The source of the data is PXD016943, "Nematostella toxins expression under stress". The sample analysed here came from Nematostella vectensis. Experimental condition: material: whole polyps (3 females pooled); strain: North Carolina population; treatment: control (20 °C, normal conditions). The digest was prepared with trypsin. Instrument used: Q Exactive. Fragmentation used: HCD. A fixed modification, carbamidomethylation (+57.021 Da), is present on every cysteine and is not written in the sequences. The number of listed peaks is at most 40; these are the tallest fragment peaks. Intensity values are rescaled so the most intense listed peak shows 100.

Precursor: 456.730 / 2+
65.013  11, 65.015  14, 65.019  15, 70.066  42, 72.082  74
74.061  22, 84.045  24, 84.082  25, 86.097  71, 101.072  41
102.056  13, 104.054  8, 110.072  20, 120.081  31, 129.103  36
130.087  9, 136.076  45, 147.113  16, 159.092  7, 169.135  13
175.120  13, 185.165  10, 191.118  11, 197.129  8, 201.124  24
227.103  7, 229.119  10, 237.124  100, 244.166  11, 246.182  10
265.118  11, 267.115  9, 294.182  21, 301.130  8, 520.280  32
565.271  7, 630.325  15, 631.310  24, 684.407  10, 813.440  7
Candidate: TYQPEFK, fairly confident, 95%
Chemical formula: C43H61N9O13
Monoisotopic mass: 911.4389 Da
Matched intensity: 58%
Bond coverage: 4 of 6
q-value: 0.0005
Source protein: Vitellogenin (NEMVEDRAFT_v1g205229, A7S177)
Residues: 528-534
Neutral mass: 911.445 Da
Identified fragments: 237.124: a2 | 136.076: imm. Y | 70.066: imm. P | 101.072: imm. Q | 129.103: y1-H2O | 520.280: y4 | 120.081: imm. F | 84.082: imm. K-NH3 | 631.310: y5-NH3 | 84.045: imm. E-H2O | 74.061: a1 | 294.182: y2 | 147.113: y1 | 630.325: y5-H2O | 102.056: imm. E | 265.118: b2 | 130.087: y1-NH3 | 227.103: int(PE)